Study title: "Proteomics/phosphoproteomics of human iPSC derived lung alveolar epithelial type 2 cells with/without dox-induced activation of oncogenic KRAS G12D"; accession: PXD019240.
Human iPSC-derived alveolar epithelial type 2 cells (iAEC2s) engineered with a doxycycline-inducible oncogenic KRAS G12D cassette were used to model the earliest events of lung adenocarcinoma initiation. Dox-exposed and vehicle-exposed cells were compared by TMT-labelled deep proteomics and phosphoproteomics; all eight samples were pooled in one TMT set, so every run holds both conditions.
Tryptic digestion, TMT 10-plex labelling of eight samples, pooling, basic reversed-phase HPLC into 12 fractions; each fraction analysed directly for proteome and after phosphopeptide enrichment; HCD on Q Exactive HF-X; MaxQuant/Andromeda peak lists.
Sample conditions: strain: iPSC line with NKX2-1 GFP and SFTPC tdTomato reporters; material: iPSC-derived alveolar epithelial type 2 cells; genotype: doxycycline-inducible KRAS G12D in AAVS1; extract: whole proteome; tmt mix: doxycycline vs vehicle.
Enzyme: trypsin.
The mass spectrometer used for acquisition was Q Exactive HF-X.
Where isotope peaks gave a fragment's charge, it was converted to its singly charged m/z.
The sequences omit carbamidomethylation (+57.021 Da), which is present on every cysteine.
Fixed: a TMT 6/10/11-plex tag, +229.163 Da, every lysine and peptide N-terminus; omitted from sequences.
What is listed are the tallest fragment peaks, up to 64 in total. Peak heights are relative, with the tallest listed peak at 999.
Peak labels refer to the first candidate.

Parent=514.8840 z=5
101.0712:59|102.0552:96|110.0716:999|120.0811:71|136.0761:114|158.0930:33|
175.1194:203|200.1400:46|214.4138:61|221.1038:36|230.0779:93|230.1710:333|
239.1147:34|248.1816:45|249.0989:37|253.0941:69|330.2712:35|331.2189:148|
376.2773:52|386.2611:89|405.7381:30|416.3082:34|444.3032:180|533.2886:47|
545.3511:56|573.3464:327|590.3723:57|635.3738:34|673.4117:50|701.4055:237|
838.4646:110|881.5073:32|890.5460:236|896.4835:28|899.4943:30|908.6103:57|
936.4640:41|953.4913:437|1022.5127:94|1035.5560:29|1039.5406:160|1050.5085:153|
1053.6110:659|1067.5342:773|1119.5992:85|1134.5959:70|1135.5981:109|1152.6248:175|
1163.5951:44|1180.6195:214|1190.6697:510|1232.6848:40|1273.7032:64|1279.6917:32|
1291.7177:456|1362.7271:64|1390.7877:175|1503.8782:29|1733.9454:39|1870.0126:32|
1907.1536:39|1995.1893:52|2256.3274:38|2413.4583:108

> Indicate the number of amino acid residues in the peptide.
Peptide length = 17 residues.

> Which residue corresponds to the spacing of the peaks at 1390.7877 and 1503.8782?
The gap amounts to 113.0905; the matching residue is leucine or isoleucine (L/I) at residue mass 113.0841.

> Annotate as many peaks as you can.
175.1194	y1 +R
533.2886	y4 +NMI
890.5460	y5 +K
1053.6110	y6 +Y
1190.6697	y7 +H
1291.7177	y8 +T
1390.7877	y9 +V
1503.8782	y10 +I
1870.0126	y13 +HDN
331.2189	b1 +T
444.3032	b2 +L
573.3464	b3 +E
701.4055	b4 +Q
838.4646	b5 +H
953.4913	b6 +D
1067.5342	b7 +N
1180.6195	b8 +I
1279.6917	b9 +V
158.0930	y1-NH3
1273.7032	y8-H2O
936.4640	b6-NH3
1050.5085	b7-NH3
1163.5951	b8-NH3
1362.7271	b10-H2O
416.3082	a2
545.3511	a3
673.4117	a4
1039.5406	a7
1152.6248	a8
221.1038	int. TH-H2O
230.0779	int. DN
239.1147	int. TH
253.0941	int. HD
635.3738	int. YKN
101.0712	immonium Q
102.0552	immonium E
110.0716	immonium H
136.0761	immonium Y
230.1710	intact tag

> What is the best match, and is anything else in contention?
  TLEQHDNIVTHYKNMIR | 0.99

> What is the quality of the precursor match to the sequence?
The m/z calculates to 514.8841, so the error is -0.2 ppm.

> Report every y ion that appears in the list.
y1, y4, y5, y6, y7, y8, y9, y10 and y13.